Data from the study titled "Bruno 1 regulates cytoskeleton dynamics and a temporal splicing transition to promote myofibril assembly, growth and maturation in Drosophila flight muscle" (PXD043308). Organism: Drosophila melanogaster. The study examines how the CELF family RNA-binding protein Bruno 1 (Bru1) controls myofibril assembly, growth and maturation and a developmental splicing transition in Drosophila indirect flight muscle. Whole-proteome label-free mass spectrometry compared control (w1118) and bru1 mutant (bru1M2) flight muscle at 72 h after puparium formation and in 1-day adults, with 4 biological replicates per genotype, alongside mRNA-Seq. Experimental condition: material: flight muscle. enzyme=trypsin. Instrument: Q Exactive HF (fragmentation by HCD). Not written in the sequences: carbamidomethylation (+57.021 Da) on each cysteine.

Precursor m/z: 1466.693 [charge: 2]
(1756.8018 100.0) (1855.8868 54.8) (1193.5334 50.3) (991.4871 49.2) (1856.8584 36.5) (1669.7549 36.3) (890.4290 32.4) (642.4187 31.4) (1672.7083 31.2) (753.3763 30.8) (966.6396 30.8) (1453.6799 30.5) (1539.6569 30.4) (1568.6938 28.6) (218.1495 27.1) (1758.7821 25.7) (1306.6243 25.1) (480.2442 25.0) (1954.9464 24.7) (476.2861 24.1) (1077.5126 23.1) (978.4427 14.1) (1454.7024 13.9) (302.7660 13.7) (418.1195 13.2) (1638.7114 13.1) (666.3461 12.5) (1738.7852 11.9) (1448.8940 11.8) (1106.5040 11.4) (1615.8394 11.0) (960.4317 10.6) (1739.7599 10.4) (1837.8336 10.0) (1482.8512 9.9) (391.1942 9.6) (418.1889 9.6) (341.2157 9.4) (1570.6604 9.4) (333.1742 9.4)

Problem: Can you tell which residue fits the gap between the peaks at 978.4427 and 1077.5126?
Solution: A residue mass of 99.0684, that of valine (V), matches the observed gap of 99.0699.

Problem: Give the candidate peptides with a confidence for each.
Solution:
* GILGYTDEEVVSTDFLSDTHSSVFDAK (secure, 99%)

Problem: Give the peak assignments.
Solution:
218.1495: y2
333.1742: y3
480.2442: y4
666.3461: y6
753.3763: y7
890.4290: y8
991.4871: y9
1106.5040: y10
1193.5334: y11
1306.6243: y12
1453.6799: y13
1568.6938: y14
1669.7549: y15
1756.8018: y16
1855.8868: y17
1954.9464: y18
341.2157: b4
978.4427: b9
1077.5126: b10
1738.7852: y16-H2O
1739.7599: y16-NH3
1837.8336: y17-H2O
960.4317: b9-H2O

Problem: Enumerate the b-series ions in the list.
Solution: b4, b9 and b10.